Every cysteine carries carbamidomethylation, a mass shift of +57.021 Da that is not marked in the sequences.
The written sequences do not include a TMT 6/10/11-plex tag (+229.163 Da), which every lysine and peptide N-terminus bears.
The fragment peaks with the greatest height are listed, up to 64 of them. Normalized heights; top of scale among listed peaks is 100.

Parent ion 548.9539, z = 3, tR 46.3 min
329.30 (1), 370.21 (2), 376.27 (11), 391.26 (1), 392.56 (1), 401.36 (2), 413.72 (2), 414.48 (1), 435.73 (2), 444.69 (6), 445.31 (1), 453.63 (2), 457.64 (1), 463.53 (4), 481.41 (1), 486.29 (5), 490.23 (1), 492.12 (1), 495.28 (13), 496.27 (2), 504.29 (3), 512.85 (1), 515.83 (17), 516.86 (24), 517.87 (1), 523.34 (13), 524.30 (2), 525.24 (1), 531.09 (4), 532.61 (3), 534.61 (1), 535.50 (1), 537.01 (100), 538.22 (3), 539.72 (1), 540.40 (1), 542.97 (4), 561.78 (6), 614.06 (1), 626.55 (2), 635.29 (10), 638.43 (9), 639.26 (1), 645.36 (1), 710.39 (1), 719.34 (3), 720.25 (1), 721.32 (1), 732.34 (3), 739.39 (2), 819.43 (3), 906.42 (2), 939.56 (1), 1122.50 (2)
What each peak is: 376.27 y1, 523.34 y2, 638.43 y3, 739.39 y4, 370.21 y4++, 732.34 b6, 819.43 b7, 504.29 b9++, 561.78 b10++, 635.29 b11++, 444.69 b8-H2O++, 495.28 b9-H2O++, 542.97 precursor-H2O+++, 524.30 y2 iso1, 639.26 y3 iso1
Shortlist: {"VSDGGSSSTDFK": "high, 99%"}
Mods: only the fixed ones; Error: -0.6 ppm; Explained intensity: 30%; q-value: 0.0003

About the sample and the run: The sample was sourced from Homo sapiens. Recorded for this sample: fraction: 18. The peptides result from digestion with trypsin. Acquisition: CID on Orbitrap Fusion Lumos. Fragment masses are of low resolution, good to about 0.5 m/z.